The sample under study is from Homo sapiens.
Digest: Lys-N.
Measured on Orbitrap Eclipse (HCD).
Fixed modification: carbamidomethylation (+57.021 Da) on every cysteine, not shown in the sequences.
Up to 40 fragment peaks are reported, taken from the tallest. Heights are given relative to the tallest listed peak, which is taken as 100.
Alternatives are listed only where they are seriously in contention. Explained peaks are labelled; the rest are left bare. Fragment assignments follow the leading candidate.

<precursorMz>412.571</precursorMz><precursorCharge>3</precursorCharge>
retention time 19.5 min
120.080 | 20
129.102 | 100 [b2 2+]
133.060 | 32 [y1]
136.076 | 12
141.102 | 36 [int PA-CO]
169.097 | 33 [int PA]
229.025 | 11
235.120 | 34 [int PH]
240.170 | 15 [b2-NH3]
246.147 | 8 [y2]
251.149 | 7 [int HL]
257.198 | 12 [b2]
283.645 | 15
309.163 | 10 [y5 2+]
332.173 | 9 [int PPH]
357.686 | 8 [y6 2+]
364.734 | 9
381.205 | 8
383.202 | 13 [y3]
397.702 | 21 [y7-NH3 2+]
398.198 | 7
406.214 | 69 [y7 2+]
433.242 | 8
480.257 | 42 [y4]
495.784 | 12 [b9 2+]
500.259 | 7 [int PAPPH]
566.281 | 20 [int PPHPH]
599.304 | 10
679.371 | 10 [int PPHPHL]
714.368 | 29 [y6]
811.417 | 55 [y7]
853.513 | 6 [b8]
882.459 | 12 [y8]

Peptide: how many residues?
Length: 11 residues.

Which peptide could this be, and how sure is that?
KKPAPPHPHLN (prob. 99%)

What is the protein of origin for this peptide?
Synapsin-3 (SYN3, O14994), residues 527 to 537.

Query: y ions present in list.
y1, y2, y3, y4, y5, y6, y7 and y8.

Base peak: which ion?
That peak, m/z 129.102, is b2 2+: the first 2 residues (KK), charge 2+.